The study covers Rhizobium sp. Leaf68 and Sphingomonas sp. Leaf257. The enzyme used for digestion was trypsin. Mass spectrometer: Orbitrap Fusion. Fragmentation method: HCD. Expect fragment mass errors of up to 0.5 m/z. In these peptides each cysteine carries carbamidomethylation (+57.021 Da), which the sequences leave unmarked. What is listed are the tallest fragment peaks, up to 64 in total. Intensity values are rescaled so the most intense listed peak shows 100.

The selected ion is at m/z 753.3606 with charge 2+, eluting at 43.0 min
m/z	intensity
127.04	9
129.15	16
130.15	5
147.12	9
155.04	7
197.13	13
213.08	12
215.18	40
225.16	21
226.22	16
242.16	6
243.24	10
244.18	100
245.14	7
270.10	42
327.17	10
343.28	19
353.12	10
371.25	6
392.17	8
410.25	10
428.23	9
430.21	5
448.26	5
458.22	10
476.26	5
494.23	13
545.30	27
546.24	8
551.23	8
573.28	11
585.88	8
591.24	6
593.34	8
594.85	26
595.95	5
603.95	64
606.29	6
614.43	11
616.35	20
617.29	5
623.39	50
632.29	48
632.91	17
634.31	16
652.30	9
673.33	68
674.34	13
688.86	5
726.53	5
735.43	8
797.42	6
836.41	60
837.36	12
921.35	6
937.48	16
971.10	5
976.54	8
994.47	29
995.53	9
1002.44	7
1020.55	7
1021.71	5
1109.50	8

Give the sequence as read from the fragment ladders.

Converting the precursor at m/z 753.3606 (2+) to neutral mass gives 1504.707 Da.

y ladder (C-terminus first), start = water + proton (19.018):
y1 147.12: +128.10 = K/Q
y2 244.18: +97.06 = P
y3 343.28: +99.10 = V
y4 458.22: +114.94 = D
y5 545.30: +87.08 = S
y6 616.35: +71.05 = A
y7 673.33: +56.98 = G
y8 836.41: +163.08 = Y
y9 937.48: +101.07 = T
y10 994.47: +56.99 = G
y11 1109.50: +115.03 = D
From the last y ion to the intact peptide (MH+): 396.21 = a gap that this step does not resolve

What the steps support is <gap 396.21>DGTYGASDVP(K/Q); they leave the rest open.

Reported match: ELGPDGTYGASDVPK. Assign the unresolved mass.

396.21 Da is ELGP, whose residues add up to 396.201.
The peptide's calculated mass is 1504.705 Da.

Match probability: 99%
Fragment assignments: y(1) (147.12); y(2) (244.18); y(3) (343.28); y(4) (458.22); y(5) (545.30); y(6) (616.35); y(7) (673.33); y(8) (836.41); y(9) (937.48); y(10) (994.47); y(11) (1109.50); y(12)++ (603.95); y(13)++ (632.29); y(14)++ (688.86); b(2) (243.24); y(1)-H2O (129.15); y(10)-H2O (976.54); y(13)-H2O++ (623.39); b(2)-H2O (225.16); b(5)-H2O (494.23); b(6)-H2O (551.23); b(7)-H2O (652.30); a(2) (215.18); a(11) (1020.55); y(5) iso1 (546.24); y(6) iso1 (617.29); y(7) iso1 (674.34); y(8) iso1 (837.36); y(10) iso1 (995.53)